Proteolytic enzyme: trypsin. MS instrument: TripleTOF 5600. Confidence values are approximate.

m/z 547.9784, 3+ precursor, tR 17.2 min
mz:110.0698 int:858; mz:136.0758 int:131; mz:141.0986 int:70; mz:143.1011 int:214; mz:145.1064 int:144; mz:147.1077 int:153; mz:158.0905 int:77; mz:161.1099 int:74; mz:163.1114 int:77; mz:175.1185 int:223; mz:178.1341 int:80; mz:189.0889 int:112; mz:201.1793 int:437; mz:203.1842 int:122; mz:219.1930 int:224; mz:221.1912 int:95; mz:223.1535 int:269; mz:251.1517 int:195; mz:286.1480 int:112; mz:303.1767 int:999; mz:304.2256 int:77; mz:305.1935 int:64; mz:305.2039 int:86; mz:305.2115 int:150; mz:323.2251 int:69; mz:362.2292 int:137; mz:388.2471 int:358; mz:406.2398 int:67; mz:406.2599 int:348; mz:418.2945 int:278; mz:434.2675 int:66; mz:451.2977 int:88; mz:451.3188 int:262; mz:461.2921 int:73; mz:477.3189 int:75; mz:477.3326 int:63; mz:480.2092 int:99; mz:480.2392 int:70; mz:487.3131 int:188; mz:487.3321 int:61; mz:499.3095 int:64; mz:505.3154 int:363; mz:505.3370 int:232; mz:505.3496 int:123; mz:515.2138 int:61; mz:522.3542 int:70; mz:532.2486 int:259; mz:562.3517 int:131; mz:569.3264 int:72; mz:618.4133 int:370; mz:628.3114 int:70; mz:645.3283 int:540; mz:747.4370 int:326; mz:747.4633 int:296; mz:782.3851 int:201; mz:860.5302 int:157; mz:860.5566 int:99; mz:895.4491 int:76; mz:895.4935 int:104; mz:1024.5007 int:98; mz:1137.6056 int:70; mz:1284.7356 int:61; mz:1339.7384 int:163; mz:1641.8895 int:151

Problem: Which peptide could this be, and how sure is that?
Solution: [+304.2054]-TVLELHINDQR [almost certain]

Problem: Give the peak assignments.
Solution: 110.0698 = imm. H, 158.0905 = y1-17, 175.1185 = y1, 223.1535 = int(LH-28), 251.1517 = int(LH), 286.1480 = y2-17, 303.1767 = y2, 305.2115 = cleaved tag, 406.2599 = b1, 477.3326 = a2, 487.3131 = b2-18, 499.3095 = b6(2+), 505.3370 = b2, 515.2138 = y4-17, 532.2486 = y4, 618.4133 = b3, 628.3114 = y5-17, 645.3283 = y5, 747.4633 = b4, 782.3851 = y6, 860.5302 = b5, 1024.5007 = y8, 1137.6056 = y9, 1339.7384 = b9

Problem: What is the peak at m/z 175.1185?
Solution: For m/z 175.1185, the assignment is y1: the last residue (R), charge 1+.

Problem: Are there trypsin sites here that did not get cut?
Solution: None present.

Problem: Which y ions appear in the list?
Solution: y1, y2, y4, y5, y6, y8 and y9.

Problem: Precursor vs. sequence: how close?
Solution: -1.2 ppm, based on a calculated m/z of 547.9790.